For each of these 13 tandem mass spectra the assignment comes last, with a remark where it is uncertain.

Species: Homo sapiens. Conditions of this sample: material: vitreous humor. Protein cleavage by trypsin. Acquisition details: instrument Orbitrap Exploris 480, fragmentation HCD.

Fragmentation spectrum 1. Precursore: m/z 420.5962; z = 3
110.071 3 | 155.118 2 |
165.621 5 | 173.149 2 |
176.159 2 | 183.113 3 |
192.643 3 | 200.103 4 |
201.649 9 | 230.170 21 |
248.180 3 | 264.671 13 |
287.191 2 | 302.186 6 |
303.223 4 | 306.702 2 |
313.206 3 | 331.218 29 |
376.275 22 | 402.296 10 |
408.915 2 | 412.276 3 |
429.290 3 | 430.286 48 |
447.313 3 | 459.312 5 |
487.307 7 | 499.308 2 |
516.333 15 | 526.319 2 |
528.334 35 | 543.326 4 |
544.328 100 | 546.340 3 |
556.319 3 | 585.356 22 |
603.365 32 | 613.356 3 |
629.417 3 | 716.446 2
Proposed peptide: [+229.1629]-TVNIGST[-18.0106]K[+229.1629] (prob. 85%); or [+229.1629]-TVNIGS[-18.0106]TK[+229.1629] (prob. 5%)
These differ only in where the modification sits.
Theoretical neutral mass: 1258.7651 Da; Error: +1.3 ppm; Neutral mass: 1258.767 Da
Fragment matches (best match): 376.275 is y1 | 459.312 is y2 | 546.340 is y3 | 603.365 is y4 | 302.186 is y4(2+) | 716.446 is y5 | 331.218 is b1 | 430.286 is b2 | 544.328 is b3 | 528.334 is y3-H2O | 264.671 is y3-H2O(2+) | 585.356 is y4-H2O | 412.276 is b2-H2O | 526.319 is b3-H2O | 303.223 is a1 | 516.333 is a3 | 230.170 is tag ion

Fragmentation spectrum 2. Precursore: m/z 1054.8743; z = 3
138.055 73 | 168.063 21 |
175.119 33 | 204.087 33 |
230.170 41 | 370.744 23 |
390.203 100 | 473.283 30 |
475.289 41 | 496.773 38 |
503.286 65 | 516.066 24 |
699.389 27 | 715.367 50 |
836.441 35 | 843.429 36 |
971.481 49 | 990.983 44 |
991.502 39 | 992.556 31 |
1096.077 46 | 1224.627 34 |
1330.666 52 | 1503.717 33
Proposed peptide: [+229.1629]-C[+57.0215]LPDQQPIPTETFQVADRHPEVAQR at M+1 (prob. 90%)
Theoretical neutral mass: 3160.5927 Da; Neutral mass: 3161.601 Da (M+1 peak)
Fragment matches: 175.119 is y1 | 473.283 is y4 | 699.389 is y6 | 836.441 is y7 | 992.556 is y8 | 496.773 is y8(2+) | 990.983 is y17(2+) | 1096.077 is y19(2+) | 390.203 is b1 | 503.286 is b2 | 715.367 is b4 | 843.429 is b5 | 971.481 is b6 | 475.289 is a2 | 230.170 is tag ion

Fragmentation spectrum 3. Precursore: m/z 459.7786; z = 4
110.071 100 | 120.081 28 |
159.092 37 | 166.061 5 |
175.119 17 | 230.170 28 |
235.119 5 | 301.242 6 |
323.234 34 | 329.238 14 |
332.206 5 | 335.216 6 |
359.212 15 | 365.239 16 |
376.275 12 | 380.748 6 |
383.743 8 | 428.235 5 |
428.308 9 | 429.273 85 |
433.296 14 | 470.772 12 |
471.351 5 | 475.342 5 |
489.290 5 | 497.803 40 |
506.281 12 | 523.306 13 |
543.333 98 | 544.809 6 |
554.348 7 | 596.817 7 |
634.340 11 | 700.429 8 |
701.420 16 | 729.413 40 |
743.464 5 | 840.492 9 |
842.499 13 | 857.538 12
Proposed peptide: [+229.1629]-VVDWIHPDLK[+229.1629]R (prob. 99%)
Theoretical neutral mass: 1835.0823 Da; Error: +1.6 ppm; Neutral mass: 1835.085 Da
Fragment matches: 175.119 is y1 | 323.234 is y3(2+) | 380.748 is y4(2+) | 857.538 is y5 | 429.273 is y5(2+) | 497.803 is y6(2+) | 332.206 is y6(3+) | 554.348 is y7(2+) | 329.238 is b1 | 428.308 is b2 | 543.333 is b3 | 729.413 is b4 | 842.499 is b5 | 743.464 is y4-NH3 | 489.290 is y6-NH3(2+) | 301.242 is a1 | 701.420 is a4 | 235.119 is int(HP) | 471.351 is int(LK[+229.1629]) | 110.071 is immonium H | 159.092 is immonium W | 230.170 is tag ion

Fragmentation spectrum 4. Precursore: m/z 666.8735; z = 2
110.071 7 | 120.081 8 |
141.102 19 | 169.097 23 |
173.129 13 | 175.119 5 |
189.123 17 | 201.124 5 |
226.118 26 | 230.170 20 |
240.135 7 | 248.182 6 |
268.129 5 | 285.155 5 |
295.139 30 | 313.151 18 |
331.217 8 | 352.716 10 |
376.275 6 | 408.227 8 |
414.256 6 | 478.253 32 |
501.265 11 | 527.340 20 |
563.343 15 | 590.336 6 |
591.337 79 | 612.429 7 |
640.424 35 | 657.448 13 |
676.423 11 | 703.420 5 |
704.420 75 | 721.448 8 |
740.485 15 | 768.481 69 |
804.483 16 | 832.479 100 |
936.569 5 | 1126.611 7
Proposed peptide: [+229.1629]-TM[+15.9949]LLQPAGSLG (prob. 99%)
Theoretical neutral mass: 1331.7322 Da; Error: +0.2 ppm; Neutral mass: 1331.732 Da
Fragment matches: 189.123 is y2 | 501.265 is y6 | 331.217 is b1 | 478.253 is b2 | 591.337 is b3 | 704.420 is b4 | 832.479 is b5 | 414.256 is b2-CH4SO | 527.340 is b3-CH4SO | 640.424 is b4-CH4SO | 768.481 is b5-CH4SO | 936.569 is b7-CH4SO | 1126.611 is b9-H2O | 563.343 is a3 | 676.423 is a4 | 804.483 is a5 | 141.102 is int(PA-CO) | 169.097 is int(PA) | 173.129 is int(SL-CO) | 201.124 is int(SL) | 226.118 is int(QP) | 313.151 is int(PAGS) | 230.170 is tag ion

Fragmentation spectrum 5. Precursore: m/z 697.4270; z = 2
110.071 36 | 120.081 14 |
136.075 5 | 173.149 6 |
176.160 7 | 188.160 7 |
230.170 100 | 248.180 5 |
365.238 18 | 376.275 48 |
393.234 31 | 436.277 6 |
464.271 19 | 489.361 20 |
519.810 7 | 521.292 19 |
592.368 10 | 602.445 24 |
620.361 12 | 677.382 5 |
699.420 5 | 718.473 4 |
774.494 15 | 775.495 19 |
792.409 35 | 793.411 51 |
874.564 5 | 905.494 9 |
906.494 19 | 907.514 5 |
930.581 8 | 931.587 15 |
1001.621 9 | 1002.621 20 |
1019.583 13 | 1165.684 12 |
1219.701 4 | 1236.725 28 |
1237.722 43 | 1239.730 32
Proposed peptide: [+229.1629]-YVQGLK[+100.0160]K[+229.1629] (prob. 60%); or [+229.1629]-YVQGK[+100.0160]LK[+229.1629] (prob. 25%)
The peaks leave doubt about the order of one residue pair.
Neutral mass: 1392.839 Da
Fragment matches (best match): 376.275 is y1 | 774.494 is y4 | 1001.621 is y6 | 393.234 is b1 | 620.361 is b3 | 677.382 is b4 | 365.238 is a1 | 592.368 is a3 | 136.075 is immonium Y | 230.170 is tag ion

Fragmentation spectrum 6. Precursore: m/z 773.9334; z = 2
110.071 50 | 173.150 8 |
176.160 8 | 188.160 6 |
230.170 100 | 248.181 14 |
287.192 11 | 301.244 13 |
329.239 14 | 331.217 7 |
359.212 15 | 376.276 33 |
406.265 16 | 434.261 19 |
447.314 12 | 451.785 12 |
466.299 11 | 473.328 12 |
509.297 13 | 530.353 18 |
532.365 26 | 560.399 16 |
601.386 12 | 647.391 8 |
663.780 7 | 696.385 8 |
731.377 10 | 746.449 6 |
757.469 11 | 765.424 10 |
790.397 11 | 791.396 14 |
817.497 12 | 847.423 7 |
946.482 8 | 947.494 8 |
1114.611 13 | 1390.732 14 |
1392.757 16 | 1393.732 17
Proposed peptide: [+229.1629]-GFP[+15.9949]GADGVAGPK[+229.1629] (prob. 70%)
Neutral mass: 1545.852 Da
Fragment matches: 376.276 is y1 | 473.328 is y2 | 530.353 is y3 | 601.386 is y4 | 757.469 is y6 | 287.192 is b1 | 434.261 is b2 | 790.397 is b6 | 847.423 is b7 | 946.482 is b8 | 406.265 is a2 | 765.424 is prec-NH3(2+) | 230.170 is tag ion | 947.494 is b8 13C

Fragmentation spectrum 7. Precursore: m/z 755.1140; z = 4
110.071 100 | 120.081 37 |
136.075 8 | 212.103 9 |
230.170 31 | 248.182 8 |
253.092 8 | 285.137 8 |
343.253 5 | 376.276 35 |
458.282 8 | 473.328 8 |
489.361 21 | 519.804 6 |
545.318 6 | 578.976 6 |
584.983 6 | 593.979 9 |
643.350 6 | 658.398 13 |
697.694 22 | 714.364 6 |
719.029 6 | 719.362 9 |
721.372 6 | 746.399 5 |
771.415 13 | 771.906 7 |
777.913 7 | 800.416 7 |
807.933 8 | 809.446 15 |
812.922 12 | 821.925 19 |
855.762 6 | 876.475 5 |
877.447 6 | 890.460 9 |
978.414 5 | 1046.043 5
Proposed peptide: [+229.1629]-IDSLLENDRQQTHM[+15.9949]LDVMQDHFS (prob. 55%); or [+229.1629]-IDSLLENDRQQTHMLDVM[+15.9949]QDHFS (prob. 25%)
These differ only in where the modification sits.
Neutral mass: 3016.427 Da
Fragment matches (best match): 978.414 is y8 | 343.253 is b1 | 458.282 is b2 | 545.318 is b3 | 658.398 is b4 | 643.350 is b9(2+) | 771.415 is b11(2+) | 821.925 is b12(2+) | 890.460 is b13(2+) | 593.979 is b13(3+) | 719.029 is b16(3+) | 812.922 is b12-H2O(2+) | 253.092 is int(DH) | 285.137 is int(HF) | 110.071 is immonium H | 120.081 is immonium F | 230.170 is tag ion | 719.362 is b16(3+) 13C

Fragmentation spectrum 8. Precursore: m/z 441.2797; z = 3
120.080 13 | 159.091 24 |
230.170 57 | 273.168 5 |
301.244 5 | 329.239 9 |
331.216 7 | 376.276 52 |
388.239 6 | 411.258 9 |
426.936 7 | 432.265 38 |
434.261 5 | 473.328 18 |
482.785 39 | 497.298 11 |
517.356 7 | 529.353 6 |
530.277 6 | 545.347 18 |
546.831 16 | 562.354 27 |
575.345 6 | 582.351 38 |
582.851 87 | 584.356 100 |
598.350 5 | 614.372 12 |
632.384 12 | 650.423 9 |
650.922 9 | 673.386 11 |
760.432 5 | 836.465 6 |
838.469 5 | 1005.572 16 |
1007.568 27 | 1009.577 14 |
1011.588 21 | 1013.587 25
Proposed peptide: K[+229.1629]PEAPPPK[+229.1629] (prob. 70%)
Neutral mass: 1320.817 Da
Fragment matches: 376.276 is y1 | 473.328 is y2 | 434.261 is y6(2+) | 482.785 is y7(2+) | 584.356 is b3 | 230.170 is tag ion

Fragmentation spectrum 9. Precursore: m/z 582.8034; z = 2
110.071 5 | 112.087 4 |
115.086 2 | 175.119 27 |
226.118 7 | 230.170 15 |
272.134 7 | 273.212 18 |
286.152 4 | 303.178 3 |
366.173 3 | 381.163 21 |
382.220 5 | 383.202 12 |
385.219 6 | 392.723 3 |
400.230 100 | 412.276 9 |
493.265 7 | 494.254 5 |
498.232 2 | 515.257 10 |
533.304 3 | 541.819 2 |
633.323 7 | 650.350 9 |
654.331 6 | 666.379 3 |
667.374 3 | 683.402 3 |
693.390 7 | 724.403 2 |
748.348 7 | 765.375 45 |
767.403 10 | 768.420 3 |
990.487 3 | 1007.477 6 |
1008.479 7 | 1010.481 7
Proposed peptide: [+229.1629]-C[+47.9847]LRDPQR (prob. 90%)
Theoretical neutral mass: 1163.5920 Da; Error: +0.2 ppm; Neutral mass: 1163.592 Da
Fragment matches: 175.119 is y1 | 303.178 is y2 | 400.230 is y3 | 515.257 is y4 | 392.723 is y6(2+) | 381.163 is b1 | 650.350 is b3 | 765.375 is b4 | 990.487 is b6 | 286.152 is y2-NH3 | 382.220 is y3-H2O | 383.202 is y3-NH3 | 498.232 is y4-NH3 | 654.331 is y5-NH3 | 633.323 is b3-NH3 | 748.348 is b4-NH3 | 226.118 is int(PQ) | 272.134 is int(RD) | 385.219 is int(LRD) | 112.087 is immonium R-NH3 | 230.170 is tag ion

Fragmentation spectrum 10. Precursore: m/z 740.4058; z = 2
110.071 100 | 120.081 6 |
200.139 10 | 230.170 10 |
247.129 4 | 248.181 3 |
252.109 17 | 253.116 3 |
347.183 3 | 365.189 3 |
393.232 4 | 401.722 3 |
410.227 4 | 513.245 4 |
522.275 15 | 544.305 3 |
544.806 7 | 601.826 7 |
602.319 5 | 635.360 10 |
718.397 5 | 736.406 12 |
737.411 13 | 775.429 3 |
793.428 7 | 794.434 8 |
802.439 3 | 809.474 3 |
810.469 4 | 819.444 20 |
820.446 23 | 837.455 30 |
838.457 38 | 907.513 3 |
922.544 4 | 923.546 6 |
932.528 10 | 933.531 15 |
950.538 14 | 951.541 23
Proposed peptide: [+229.1629]-YEITTIHNLF (prob. 99%)
Theoretical neutral mass: 1478.7972 Da; Error: -0.1 ppm; Neutral mass: 1478.797 Da
Fragment matches: 393.232 is b1 | 522.275 is b2 | 635.360 is b3 | 736.406 is b4 | 837.455 is b5 | 950.538 is b6 | 544.305 is b7(2+) | 513.245 is y4-NH3 | 718.397 is b4-H2O | 819.444 is b5-H2O | 932.528 is b6-H2O | 922.544 is a6 | 252.109 is int(HN) | 110.071 is immonium H | 120.081 is immonium F | 230.170 is tag ion

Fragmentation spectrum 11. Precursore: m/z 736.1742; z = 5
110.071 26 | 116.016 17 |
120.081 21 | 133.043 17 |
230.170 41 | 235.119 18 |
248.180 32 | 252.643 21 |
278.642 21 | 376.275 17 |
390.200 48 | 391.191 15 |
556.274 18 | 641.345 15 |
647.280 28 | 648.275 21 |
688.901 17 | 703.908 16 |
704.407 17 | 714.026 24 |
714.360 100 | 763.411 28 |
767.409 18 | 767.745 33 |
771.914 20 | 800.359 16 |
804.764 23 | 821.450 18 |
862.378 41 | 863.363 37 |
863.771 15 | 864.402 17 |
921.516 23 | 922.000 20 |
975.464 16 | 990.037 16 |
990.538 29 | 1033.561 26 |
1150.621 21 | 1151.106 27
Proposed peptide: [+229.1629]-C[+57.0215]PC[+57.0215]ASGLLC[+57.0215]QPHSHSLVYVC[+57.0215]K[+229.1629]PTFVGSR at M+1 (prob. 90%)
Theoretical neutral mass: 3674.8348 Da; Neutral mass: 3675.835 Da (M+1 peak)
Fragment matches: 763.411 is y7 | 771.914 is y11(2+) | 821.450 is y12(2+) | 921.516 is y14(2+) | 990.037 is y15(2+) | 1033.561 is y16(2+) | 1150.621 is y18(2+) | 767.409 is y18(3+) | 390.200 is b1 | 647.280 is b3 | 862.378 is b6 | 975.464 is b7 | 110.071 is immonium H | 120.081 is immonium F | 133.043 is immonium C(cam) | 230.170 is tag ion | 767.745 is y18(3+) 13C | 990.538 is y15(2+) 13C

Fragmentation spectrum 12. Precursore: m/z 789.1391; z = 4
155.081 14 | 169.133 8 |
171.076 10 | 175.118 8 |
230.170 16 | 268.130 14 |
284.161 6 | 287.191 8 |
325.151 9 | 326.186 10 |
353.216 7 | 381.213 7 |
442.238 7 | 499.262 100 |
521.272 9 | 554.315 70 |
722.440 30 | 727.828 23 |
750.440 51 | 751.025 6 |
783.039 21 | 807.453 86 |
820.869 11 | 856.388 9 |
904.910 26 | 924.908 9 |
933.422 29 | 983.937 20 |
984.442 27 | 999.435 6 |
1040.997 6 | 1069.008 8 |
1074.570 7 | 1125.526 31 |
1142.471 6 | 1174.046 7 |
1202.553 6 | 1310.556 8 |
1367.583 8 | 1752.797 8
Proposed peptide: [+229.1629]-GPP[+15.9949]GPVGPP[+15.9949]GLTGPAGEP[+15.9949]GREGSP[+15.9949]GADGPP[+15.9949]GR (prob. 70%)
Neutral mass: 3152.527 Da
Fragment matches: 175.118 is y1 | 442.238 is y4 | 499.262 is y5 | 999.435 is y11 | 727.828 is y15(2+) | 820.869 is y17(2+) | 856.388 is y18(2+) | 904.910 is y19(2+) | 933.422 is y20(2+) | 983.937 is y21(2+) | 1069.008 is y23(2+) | 1125.526 is y24(2+) | 1174.046 is y25(2+) | 783.039 is y25(3+) | 1202.553 is y26(2+) | 287.191 is b1 | 554.315 is b4 | 750.440 is b6 | 807.453 is b7 | 1074.570 is b10 | 924.908 is y20-NH3(2+) | 722.440 is a6 | 155.081 is int(GP) | 171.076 is int(P[+15.9949]G) | 268.130 is int(PP[+15.9949]G) | 284.161 is int(P[+15.9949]GL) | 325.151 is int(GPP[+15.9949]G) | 381.213 is int(PP[+15.9949]GL) | 521.272 is int(PP[+15.9949]GPVG) | 230.170 is tag ion | 984.442 is y21(2+) 13C

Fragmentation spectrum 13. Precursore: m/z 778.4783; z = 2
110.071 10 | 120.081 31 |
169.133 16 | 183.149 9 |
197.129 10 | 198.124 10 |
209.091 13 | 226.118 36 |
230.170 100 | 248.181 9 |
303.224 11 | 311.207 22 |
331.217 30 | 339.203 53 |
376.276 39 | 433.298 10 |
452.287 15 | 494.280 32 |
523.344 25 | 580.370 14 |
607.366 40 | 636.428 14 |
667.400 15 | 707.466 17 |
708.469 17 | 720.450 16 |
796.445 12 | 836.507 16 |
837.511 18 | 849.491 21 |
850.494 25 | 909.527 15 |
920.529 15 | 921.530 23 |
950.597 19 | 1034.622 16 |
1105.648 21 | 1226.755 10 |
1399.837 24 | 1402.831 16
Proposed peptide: [+229.1629]-TYLIEALFK[+229.1629] (prob. 99%)
Theoretical neutral mass: 1554.9427 Da; Error: -0.4 ppm; Neutral mass: 1554.942 Da
Fragment matches: 376.276 is y1 | 523.344 is y2 | 636.428 is y3 | 707.466 is y4 | 836.507 is y5 | 331.217 is b1 | 494.280 is b2 | 607.366 is b3 | 720.450 is b4 | 849.491 is b5 | 920.529 is b6 | 303.224 is a1 | 120.081 is immonium F | 230.170 is tag ion